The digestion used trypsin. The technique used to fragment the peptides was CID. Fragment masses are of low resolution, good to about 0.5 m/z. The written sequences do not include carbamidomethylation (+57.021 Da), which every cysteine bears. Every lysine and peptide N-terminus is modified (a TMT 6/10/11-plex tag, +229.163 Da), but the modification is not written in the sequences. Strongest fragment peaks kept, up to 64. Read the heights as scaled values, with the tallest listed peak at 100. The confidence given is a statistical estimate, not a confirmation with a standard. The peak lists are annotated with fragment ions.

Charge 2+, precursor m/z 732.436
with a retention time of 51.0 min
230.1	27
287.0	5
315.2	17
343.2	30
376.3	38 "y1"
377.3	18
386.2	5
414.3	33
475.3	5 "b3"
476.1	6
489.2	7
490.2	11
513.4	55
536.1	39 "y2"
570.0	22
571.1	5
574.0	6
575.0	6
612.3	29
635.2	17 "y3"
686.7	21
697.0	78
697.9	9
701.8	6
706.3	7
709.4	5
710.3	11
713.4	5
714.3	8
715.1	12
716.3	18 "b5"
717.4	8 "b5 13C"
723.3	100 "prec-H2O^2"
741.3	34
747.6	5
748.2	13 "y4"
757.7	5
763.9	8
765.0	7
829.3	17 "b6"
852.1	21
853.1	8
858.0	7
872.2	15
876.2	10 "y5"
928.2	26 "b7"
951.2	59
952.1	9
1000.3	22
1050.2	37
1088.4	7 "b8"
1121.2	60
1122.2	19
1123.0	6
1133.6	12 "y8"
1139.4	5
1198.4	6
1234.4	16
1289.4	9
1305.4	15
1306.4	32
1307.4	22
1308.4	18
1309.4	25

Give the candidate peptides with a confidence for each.
TGSLQLVCK
Conf.: high, 99%

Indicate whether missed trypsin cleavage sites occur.
None.

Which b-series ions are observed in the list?
b3, b5, b6, b7 and b8.